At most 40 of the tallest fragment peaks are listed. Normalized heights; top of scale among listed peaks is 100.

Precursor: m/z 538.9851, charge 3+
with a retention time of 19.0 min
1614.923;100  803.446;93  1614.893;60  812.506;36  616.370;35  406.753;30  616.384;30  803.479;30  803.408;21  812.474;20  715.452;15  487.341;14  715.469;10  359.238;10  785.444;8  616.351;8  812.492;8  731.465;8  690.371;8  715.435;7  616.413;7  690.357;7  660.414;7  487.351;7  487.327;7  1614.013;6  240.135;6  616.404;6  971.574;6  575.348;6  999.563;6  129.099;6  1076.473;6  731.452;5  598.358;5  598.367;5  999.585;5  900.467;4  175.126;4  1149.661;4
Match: LFRGTLDPVEKALR
Posterior probability: 90%
Modifications: none
Elemental formula: C73H123N21O20
Calculated monoisotopic mass: 1613.9253 Da
Precursor error: +5.0 ppm
Bond coverage: 6 of 13
Organism: Homo sapiens
Residues the ladder does not order: L1-T5, L6-D7, A12-R14
Ions assigned: 1614.923 precursor, 803.446 b_7, 406.753 y_7²⁺, 616.384 y_5, 715.452 y_6, 487.341 y_4, 359.238 y_3, 785.444 b_7-H2O, 812.492 y_7, 971.574 a_9, 575.348 b_5, 999.563 b_9, 598.367 y_5-H2O, 900.467 b_8

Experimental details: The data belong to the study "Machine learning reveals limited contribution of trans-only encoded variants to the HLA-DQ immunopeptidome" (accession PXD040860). Species sampled: Homo sapiens. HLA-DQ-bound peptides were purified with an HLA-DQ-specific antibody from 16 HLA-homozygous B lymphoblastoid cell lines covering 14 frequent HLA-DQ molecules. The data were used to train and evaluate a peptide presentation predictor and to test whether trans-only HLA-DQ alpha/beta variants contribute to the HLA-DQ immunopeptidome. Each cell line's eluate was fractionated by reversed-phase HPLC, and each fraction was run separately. Experimental condition: run type: fraction series; strain: IHW09063; material: HLA-homozygous B lymphoblastoid cells; medium: RPMI with 15% fetal bovine serum and sodium pyruvate; extract: HLA-DQ-bound peptides (SPVL3 antibody affinity eluate); fraction: RP-HPLC fraction 21. Was there a digestion step? No, the peptides were measured without protease treatment. The measurements were made on TripleTOF 5600.